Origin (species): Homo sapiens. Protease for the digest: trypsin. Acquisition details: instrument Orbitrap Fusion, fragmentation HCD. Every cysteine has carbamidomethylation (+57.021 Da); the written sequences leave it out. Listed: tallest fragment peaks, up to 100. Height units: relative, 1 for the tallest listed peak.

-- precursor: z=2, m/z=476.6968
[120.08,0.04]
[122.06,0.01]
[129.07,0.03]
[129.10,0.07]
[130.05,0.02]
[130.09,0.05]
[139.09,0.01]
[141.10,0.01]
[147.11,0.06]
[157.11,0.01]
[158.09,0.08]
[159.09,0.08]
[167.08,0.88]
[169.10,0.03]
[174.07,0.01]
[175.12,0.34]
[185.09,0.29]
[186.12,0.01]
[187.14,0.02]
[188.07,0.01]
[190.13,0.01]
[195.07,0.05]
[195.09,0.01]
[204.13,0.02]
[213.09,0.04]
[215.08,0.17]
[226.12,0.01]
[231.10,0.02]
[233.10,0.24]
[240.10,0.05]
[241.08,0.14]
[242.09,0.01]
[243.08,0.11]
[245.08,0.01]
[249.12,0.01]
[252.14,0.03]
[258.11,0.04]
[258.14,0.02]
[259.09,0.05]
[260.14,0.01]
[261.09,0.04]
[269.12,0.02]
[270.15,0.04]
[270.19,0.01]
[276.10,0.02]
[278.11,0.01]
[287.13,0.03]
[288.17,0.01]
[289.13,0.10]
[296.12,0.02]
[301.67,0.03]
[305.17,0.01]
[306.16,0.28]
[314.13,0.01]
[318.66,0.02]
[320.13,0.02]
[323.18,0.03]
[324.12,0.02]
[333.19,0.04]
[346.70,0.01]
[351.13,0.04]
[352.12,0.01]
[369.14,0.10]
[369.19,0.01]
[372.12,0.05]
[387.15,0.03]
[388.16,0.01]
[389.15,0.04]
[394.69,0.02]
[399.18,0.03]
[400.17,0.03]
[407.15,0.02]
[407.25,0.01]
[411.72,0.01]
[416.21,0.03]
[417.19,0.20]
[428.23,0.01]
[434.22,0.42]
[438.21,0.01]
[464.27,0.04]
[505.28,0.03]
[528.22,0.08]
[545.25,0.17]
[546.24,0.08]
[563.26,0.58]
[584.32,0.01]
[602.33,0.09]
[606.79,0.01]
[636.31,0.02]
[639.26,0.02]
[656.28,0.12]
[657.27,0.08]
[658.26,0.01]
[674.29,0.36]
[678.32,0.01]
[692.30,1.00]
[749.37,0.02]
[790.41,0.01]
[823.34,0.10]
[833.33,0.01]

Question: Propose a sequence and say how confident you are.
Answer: EMEEQMR (99%)

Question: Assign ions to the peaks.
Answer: 175.12 = y1; 306.16 = y2; 434.22 = y3; 563.26 = y4; 692.30 = y5; 823.34 = y6; 261.09 = b2; 157.11 = y1-H2O; 158.09 = y1-NH3; 289.13 = y2-NH3; 416.21 = y3-H2O; 417.19 = y3-NH3; 545.25 = y4-H2O; 674.29 = y5-H2O; 243.08 = b2-H2O; 372.12 = b3-H2O; 233.10 = a2; 231.10 = internal EE-CO; 240.10 = internal EQ-H2O; 241.08 = internal EE-H2O; 258.11 = internal EQ; 259.09 = internal EE; 369.14 = internal EEQ-H2O; 387.15 = internal EEQ; 389.15 = internal EQM

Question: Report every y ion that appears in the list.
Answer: y1, y2, y3, y4, y5 and y6.

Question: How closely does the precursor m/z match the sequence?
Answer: The calculated m/z comes out at 476.6968, for an error of 0.0 ppm.

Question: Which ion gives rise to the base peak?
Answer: At m/z 692.30 the ion is y5, which denotes the last 5 residues (EEQMR), charge 1+.